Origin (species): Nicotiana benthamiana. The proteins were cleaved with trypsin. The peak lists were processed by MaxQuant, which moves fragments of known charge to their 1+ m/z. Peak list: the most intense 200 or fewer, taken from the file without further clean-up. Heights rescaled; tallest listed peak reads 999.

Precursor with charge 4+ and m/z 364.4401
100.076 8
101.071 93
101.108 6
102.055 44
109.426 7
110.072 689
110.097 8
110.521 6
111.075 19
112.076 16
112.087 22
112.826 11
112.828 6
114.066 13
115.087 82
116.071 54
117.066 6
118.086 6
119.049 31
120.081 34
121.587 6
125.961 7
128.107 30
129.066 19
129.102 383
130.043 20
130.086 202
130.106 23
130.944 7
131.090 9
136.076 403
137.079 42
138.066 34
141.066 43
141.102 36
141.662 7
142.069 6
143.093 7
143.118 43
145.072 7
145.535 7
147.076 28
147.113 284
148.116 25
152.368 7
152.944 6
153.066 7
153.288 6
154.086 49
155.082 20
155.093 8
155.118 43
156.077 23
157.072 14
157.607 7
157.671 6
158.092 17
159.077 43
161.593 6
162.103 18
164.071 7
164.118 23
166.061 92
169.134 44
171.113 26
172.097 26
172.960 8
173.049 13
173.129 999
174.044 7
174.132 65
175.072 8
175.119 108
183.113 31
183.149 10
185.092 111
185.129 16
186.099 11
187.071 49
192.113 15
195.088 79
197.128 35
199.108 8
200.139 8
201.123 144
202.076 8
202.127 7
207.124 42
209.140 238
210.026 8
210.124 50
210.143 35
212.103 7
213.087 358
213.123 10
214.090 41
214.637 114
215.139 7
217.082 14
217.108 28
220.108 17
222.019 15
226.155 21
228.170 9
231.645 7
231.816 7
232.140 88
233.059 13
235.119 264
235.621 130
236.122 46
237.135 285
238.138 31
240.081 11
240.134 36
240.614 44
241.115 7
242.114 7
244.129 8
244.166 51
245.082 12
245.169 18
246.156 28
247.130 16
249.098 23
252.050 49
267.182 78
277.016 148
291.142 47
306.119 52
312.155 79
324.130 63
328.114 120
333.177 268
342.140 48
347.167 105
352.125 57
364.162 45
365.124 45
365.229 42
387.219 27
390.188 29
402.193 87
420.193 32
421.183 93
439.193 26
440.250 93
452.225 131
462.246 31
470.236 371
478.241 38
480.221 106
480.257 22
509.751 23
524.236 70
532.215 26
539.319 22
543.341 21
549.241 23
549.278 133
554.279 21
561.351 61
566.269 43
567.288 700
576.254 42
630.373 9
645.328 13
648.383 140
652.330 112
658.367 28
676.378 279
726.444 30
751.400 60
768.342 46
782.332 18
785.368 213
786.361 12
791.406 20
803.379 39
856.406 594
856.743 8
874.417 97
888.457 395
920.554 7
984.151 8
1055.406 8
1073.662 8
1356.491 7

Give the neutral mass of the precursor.
From (m/z − 1.00728) × 4 we get 1453.731 Da.

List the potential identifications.
HVKPVDPDPHGEK - 0.99

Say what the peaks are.
y5 (567.288), Imm-H (110.072), b8 (888.457), y1-18 (129.102), y4 (470.236), b2 (237.135), y1 (147.113), b6 (676.378), y3 (333.177), a2 (209.140), y1-17 (130.086), a6 (648.383), y5-18 (549.278), y4-18 (452.225), int DPD (328.114), int PHGE (421.183), int KPVD (440.250), int PVD (312.155), int PVDPD (524.236), int HGE (324.130), b5 (561.351), int HGE-18 (306.119), Imm-E (102.055), a2 iso1 (210.143), b2 iso1 (238.138), y7(2+) (390.188), b6-18 (658.367), b7(2+) (387.219), y1 iso1 (148.116), y1-18 iso1 (130.106), b5-18 (543.341), Imm-H iso1 (111.075), y1-17 iso1 (131.090), b4(2+) (231.645), Imm-K (101.108)

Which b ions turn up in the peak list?
b2, b4, b5, b6, b7 and b8.

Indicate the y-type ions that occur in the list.
y1, y3, y4, y5 and y7.

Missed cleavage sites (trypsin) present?
There are none.